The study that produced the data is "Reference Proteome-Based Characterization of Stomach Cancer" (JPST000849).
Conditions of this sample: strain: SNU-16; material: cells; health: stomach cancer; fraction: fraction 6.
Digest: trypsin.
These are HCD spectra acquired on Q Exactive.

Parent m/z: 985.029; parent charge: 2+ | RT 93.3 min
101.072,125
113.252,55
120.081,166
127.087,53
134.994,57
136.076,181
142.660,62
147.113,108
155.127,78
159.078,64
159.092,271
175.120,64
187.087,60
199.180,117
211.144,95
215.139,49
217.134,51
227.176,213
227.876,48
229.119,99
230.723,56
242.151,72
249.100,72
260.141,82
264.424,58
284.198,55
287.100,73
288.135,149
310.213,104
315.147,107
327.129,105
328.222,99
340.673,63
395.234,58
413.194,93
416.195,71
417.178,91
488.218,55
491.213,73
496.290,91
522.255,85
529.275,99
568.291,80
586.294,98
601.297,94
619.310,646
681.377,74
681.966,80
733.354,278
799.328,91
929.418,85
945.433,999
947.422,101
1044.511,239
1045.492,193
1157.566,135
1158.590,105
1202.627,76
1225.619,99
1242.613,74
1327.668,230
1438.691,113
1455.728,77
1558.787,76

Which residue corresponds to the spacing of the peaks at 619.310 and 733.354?
The residue matching the gap of 114.044 is asparagine (N), residue mass 114.043.

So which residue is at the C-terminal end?
Lysine (K).

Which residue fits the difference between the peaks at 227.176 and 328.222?
Taking the difference yields 101.046, in agreement with threonine (T), residue mass 101.048.

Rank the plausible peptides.
LLTWQGLIVPDNPPYDK, probability 99%

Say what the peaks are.
101.072 is imm(Q), 136.076 is imm(Y), 147.113 is y1, 159.092 is imm(W), 199.180 is a2, 215.139 is internal-LT, 227.176 is b2, 260.141 is internal-TW-CO, 284.198 is internal-GLI, 288.135 is internal-TW, 310.213 is b3-H2O, 315.147 is internal-WQ, 327.129 is internal-PDN, 328.222 is b3, 416.195 is internal-TWQ, 496.290 is b4-H2O, 522.255 is y4, 529.275 is internal-LTWQ, 601.297 is y5-H2O, 619.310 is y5, 681.377 is b6-H2O, 733.354 is y6, 945.433 is y8, 1044.511 is y9, 1157.566 is y10, 1455.728 is y13